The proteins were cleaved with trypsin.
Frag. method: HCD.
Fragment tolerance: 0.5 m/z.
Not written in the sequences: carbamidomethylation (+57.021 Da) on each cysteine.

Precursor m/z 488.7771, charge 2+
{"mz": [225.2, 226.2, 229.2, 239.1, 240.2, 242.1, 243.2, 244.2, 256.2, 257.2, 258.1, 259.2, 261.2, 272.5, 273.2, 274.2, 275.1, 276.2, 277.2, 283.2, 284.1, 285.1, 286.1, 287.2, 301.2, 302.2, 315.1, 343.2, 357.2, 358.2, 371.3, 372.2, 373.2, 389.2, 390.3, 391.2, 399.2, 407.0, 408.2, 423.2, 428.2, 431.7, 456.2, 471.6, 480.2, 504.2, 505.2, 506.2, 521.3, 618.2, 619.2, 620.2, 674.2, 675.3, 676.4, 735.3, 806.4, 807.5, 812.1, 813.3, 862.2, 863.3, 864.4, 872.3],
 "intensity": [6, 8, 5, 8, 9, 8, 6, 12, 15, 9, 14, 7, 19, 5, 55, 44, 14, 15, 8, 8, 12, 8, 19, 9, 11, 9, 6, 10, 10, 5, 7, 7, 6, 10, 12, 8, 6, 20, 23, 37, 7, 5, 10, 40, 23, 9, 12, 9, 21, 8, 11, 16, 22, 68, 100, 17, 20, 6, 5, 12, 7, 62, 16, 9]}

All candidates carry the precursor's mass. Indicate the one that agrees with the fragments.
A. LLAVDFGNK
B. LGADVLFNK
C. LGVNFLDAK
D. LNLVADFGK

The answer is LGADVLFNK, option B. Tally of matched b and y ions: 2 for A, 10 for B, 2 for C and 1 for D.

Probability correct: 99%
Assigned peaks: b3 (242.1); y2 (261.2); b4 (357.2); y3-H2O (390.3); y3 (408.2); y8-H2O++ (423.2); a5 (428.2); b5 (456.2); y4-NH3 (504.2); y4 (521.3); y5 (620.2); y6 (735.3); y7 (806.4); y7 iso1 (807.5); b8-NH3 (813.3); y8 (863.3); y8 iso1 (864.4)